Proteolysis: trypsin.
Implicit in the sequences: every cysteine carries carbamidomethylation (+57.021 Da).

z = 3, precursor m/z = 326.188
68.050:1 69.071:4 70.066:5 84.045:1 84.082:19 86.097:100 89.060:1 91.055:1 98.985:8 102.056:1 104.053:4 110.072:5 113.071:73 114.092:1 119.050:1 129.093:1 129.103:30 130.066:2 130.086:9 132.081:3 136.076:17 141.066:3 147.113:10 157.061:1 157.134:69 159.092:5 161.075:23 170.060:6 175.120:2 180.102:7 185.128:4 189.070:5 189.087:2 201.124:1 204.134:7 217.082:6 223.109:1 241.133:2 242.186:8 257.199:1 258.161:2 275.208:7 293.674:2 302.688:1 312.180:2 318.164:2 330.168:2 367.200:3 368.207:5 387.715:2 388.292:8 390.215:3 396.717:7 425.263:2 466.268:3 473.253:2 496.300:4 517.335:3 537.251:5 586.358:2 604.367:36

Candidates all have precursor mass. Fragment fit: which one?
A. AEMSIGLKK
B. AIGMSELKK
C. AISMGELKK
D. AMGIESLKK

It's B: AIGMSELKK. b and y ions matched: 3 for A, 9 for B, 6 for C and 5 for D.

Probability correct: 99%
Peak labels: {"147.113": "y(1)", "275.208": "y(2)", "388.292": "y(3)", "517.335": "y(4)", "604.367": "y(5)", "302.688": "y(5) 2+", "368.207": "y(6) 2+", "396.717": "y(7) 2+", "185.128": "b(2)", "129.103": "y(1)-H2O", "130.086": "y(1)-NH3", "257.199": "y(2)-H2O", "586.358": "y(5)-H2O", "387.715": "y(7)-H2O 2+", "157.134": "a(2)", "161.075": "internal GM-CO", "189.070": "internal GM", "189.087": "internal SE-CO", "217.082": "internal SE", "242.186": "internal LK", "330.168": "internal SEL", "84.045": "immonium E-H2O", "84.082": "immonium K-NH3", "86.097": "immonium L/I", "102.056": "immonium E", "104.053": "immonium M"}